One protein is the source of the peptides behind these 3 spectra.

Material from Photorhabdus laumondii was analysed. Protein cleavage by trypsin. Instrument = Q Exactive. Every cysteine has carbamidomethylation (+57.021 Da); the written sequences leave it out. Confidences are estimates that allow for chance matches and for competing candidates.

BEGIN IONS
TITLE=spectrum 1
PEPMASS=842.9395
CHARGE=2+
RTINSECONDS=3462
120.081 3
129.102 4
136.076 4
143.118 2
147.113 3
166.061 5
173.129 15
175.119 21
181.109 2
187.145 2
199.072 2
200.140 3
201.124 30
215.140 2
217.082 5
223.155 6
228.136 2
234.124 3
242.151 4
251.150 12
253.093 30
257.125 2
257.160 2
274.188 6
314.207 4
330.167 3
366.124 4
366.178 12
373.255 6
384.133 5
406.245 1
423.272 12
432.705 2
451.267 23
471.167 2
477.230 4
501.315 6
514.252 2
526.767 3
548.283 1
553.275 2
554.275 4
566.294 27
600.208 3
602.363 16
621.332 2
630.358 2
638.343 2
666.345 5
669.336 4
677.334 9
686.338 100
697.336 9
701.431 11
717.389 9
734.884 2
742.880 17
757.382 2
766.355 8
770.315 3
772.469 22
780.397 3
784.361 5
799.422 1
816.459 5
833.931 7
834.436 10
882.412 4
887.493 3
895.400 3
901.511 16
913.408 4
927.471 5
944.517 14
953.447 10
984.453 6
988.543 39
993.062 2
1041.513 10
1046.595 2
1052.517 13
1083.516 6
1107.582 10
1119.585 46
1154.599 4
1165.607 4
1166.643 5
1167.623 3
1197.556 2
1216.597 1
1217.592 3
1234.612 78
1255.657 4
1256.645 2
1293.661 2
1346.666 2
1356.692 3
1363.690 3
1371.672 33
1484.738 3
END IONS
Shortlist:
1. SLIHDMSEAVTQVVR | very high, 99%
Identified fragments:
- 173.129: a_2
- 175.119: y_1
- 199.072: int. SE-H2O
- 200.140: int. QV-CO
- 201.124: b_2
- 217.082: int. SE
- 223.155: int. IH-CO
- 228.136: int. QV
- 251.150: int. IH
- 253.093: int. HD
- 257.160: y_2-NH3
- 274.188: y_2
- 314.207: b_3
- 366.178: int. IHD
- 373.255: y_3
- 384.133: int. HDM
- 423.272: a_4
- 451.267: b_4
- 471.167: int. HDMS
- 501.315: y_4
- 548.283: b_5-H2O
- 566.294: b_5
- 602.363: y_5
- 669.336: a_6
- 677.334: y_12-H2O++
- 686.338: y_12++
- 697.336: b_6
- 701.431: y_6
- 742.880: y_13++
- 766.355: b_7-H2O
- 772.469: y_7
- 784.361: b_7
- 799.422: y_14++
- 833.931: precursor-H2O++
- 834.436: precursor-H2O++ M+1
- 895.400: b_8-H2O
- 901.511: y_8
- 913.408: b_8
- 984.453: b_9
- 988.543: y_9
- 1083.516: b_10
- 1119.585: y_10
- 1216.597: y_11-H2O
- 1217.592: y_11-NH3
- 1234.612: y_11
- 1371.672: y_12

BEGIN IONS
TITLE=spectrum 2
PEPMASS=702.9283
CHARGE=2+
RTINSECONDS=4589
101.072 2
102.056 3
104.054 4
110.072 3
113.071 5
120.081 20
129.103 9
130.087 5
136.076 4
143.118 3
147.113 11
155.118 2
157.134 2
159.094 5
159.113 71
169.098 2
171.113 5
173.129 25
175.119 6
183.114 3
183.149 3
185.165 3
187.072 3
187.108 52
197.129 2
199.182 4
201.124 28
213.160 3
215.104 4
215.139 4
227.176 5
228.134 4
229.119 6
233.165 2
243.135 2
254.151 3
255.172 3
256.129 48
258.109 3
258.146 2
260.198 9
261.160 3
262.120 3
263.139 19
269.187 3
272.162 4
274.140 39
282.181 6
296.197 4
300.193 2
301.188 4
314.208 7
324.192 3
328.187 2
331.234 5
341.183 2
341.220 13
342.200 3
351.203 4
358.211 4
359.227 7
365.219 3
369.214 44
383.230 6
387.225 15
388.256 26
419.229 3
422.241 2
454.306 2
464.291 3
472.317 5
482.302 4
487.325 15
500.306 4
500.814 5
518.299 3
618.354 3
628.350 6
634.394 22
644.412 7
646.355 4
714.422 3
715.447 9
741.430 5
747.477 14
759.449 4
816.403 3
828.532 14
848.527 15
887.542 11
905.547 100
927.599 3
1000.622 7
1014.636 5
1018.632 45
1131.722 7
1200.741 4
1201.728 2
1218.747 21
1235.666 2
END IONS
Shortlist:
1. SVSLLGTLFVGALK | very high, 99%
Identified fragments:
- 120.081: Imm-F
- 129.103: y_1-H2O
- 130.087: y_1-NH3
- 143.118: int. LG-CO
- 147.113: y_1
- 159.113: a_2
- 169.098: b_2-H2O
- 171.113: int. LG
- 173.129: int. SL-CO
- 183.114: int. SL-H2O
- 187.108: b_2
- 197.129: int. TL-H2O
- 199.182: int. LL-CO
- 201.124: int. SL
- 215.139: int. TL
- 227.176: int. LL
- 228.134: int. VGA
- 233.165: int. LF-CO
- 254.151: int. LGT-H2O
- 256.129: b_3-H2O
- 260.198: y_2
- 261.160: int. LF
- 272.162: int. LGT
- 274.140: b_3
- 282.181: int. VSL-H2O
- 300.193: int. VSL
- 314.208: y_3-NH3
- 331.234: y_3
- 341.220: int. VGAL
- 359.227: a_4
- 369.214: b_4-H2O
- 387.225: b_4
- 388.256: y_4
- 419.229: int. GTLF
- 472.317: a_5
- 482.302: b_5-H2O
- 487.325: y_5
- 500.306: b_5
- 500.814: y_10-H2O++
- 634.394: y_6
- 747.477: y_7
- 848.527: y_8
- 887.542: y_9-H2O
- 905.547: y_9
- 1000.622: y_10-H2O
- 1018.632: y_10
- 1131.722: y_11
- 1200.741: y_12-H2O
- 1201.728: y_12-NH3
- 1218.747: y_12

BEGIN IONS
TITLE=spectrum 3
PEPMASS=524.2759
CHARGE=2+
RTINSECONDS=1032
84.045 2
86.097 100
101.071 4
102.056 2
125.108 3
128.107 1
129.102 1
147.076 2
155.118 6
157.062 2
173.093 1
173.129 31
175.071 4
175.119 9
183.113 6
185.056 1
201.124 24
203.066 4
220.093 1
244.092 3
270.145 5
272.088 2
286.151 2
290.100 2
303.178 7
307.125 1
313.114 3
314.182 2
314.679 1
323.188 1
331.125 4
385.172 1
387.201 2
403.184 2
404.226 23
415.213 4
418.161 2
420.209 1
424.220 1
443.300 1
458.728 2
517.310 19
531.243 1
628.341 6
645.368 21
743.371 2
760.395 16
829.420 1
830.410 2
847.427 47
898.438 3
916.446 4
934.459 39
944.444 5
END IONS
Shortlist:
1. LSSDQLTQR | very high, 99%
Identified fragments:
- 84.045: Imm-Q-NH3
- 86.097: Imm-L/I
- 101.071: Imm-Q
- 147.076: int. SS-CO
- 157.062: int. SS-H2O
- 173.129: a_2
- 175.071: int. SS
- 175.119: y_1
- 183.113: b_2-H2O
- 185.056: int. SD-H2O
- 201.124: b_2
- 203.066: int. SD
- 244.092: int. DQ
- 270.145: b_3-H2O
- 272.088: int. SSD-H2O
- 286.151: y_2-NH3
- 290.100: int. SSD
- 303.178: y_2
- 313.114: int. SDQ-H2O
- 314.182: y_5-H2O++
- 314.679: y_5-H2O++ M+1
- 323.188: y_5++
- 331.125: int. SDQ
- 385.172: b_4-H2O
- 387.201: y_3-NH3
- 403.184: b_4
- 404.226: y_3
- 415.213: y_7-H2O++
- 418.161: int. SSDQ
- 424.220: y_7++
- 458.728: y_8-H2O++
- 517.310: y_4
- 531.243: b_5
- 628.341: y_5-NH3
- 645.368: y_5
- 743.371: y_6-NH3
- 760.395: y_6
- 829.420: y_7-H2O
- 847.427: y_7
- 916.446: y_8-H2O
- 934.459: y_8

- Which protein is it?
  Serine/threonine transporter SstT (sstT, Q7N0A2).

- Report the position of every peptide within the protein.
  SVSLLGTLFVGALK (41-54), SLIHDMSEAVTQVVR (171-185), LSSDQLTQR (406-414).

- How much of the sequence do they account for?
  They account for 38 of the protein's 415 residues (9%).